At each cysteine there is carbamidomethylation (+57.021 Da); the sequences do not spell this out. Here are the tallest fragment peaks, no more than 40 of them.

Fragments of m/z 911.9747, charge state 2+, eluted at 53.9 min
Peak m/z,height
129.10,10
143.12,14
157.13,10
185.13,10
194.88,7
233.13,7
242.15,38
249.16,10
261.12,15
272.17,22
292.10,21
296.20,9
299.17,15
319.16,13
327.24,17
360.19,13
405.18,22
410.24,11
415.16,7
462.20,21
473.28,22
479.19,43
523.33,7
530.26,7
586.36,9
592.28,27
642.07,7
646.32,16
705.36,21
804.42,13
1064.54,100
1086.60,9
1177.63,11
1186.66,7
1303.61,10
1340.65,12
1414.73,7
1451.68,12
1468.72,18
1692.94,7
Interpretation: ALGIQM(+31.99)IPYVLICDGK - 90%
Modified residues: dioxidation on M6
Error: -1.1 ppm
Cleavages seen: 11 of 15
Neutral mass: 1821.935 Da
Identified fragments:
| m/z | ion |
|---|---|
| 129.10 | y_1-H2O |
| 157.13 | a_2 |
| 185.13 | b_2 |
| 233.13 | int. PY-CO |
| 242.15 | b_3 |
| 261.12 | int. PY |
| 292.10 | int. QM(+31.99) |
| 299.17 | int. GIQ |
| 319.16 | y_3 |
| 360.19 | int. PYV |
| 405.18 | int. IQM(+31.99) |
| 462.20 | int. GIQM(+31.99) |
| 473.28 | int. IPYV |
| 479.19 | y_4 |
| 586.36 | int. PYVLI |
| 592.28 | y_5 |
| 646.32 | b_6 |
| 705.36 | y_6 |
| 804.42 | y_7 |
| 1064.54 | y_9 |
| 1177.63 | y_10 |
| 1340.65 | y_11 |
| 1451.68 | y_12-NH3 |
| 1468.72 | y_12 |

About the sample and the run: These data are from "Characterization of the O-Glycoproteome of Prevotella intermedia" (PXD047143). Sample: Prevotella intermedia ATCC 25611 = DSM 20706. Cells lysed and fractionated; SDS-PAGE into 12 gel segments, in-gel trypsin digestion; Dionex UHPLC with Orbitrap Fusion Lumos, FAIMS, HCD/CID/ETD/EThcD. Cleavage enzyme: trypsin. Instrument: Orbitrap Fusion Lumos.